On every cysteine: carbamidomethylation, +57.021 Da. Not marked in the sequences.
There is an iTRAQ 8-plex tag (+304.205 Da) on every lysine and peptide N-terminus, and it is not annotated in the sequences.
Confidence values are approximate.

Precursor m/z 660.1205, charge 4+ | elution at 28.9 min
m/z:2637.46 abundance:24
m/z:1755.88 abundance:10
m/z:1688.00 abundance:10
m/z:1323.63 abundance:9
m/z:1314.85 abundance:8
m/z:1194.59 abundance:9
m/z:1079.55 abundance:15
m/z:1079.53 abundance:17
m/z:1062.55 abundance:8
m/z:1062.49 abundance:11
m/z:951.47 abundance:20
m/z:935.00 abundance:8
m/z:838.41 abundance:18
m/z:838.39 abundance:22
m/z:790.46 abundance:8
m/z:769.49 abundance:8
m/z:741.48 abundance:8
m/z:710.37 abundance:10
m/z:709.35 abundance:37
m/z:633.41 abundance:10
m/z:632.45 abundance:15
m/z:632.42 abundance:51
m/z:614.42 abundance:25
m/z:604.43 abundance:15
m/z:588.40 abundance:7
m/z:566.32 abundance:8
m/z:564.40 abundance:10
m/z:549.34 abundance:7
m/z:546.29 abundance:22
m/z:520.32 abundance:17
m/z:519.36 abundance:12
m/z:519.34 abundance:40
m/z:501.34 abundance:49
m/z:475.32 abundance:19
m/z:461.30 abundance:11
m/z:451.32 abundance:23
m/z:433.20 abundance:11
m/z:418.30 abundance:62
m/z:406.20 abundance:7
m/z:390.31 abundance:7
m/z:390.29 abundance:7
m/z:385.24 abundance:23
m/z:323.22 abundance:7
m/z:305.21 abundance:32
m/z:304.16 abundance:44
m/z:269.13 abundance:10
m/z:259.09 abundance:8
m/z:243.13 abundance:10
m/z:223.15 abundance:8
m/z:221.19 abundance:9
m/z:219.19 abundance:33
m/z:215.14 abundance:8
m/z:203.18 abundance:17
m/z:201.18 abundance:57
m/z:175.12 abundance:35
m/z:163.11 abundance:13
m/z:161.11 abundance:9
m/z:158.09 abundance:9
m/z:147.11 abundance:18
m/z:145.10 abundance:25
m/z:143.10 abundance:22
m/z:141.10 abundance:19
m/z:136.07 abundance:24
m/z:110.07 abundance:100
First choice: ITLHLKEDQLEYLEER - 99%
PTMs: only the fixed ones
Formula: C104[13C]14H193N29[15N]2O36
Bonds covered: 14 of 15
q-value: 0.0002
Order not fixed by the main ion series: E7-D8
Peak assignments:
110.07  Imm-H
418.30  b1
632.42  b3
501.34  b2-H2O
304.16  y2
519.34  b2
709.35  y5
175.12  y1
305.21  intact tag
614.42  b3-H2O
136.07  Imm-Y
2637.46  parent
385.24  b4^2
838.39  y6
546.29  y4
951.47  y7
520.32  b8^3
1079.53  y8
604.43  a3
1062.49  y8-NH3
433.20  y3
243.13  LE internal
1755.88  y11
158.09  y1-NH3
790.46  LKED internal
1314.85  b6
769.49  b4
935.00  y12^2
215.14  TL internal
741.48  a4
390.31  a1
406.20  LEY internal

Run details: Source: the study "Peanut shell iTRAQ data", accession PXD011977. Source organism: Arachis hypogaea. Sample details: run type: fraction series; material: shell; extract: high-pH reversed-phase peptide fraction; itraq channels: mixed treatment conditions. Digestion: trypsin. The measurements were made on TripleTOF 5600.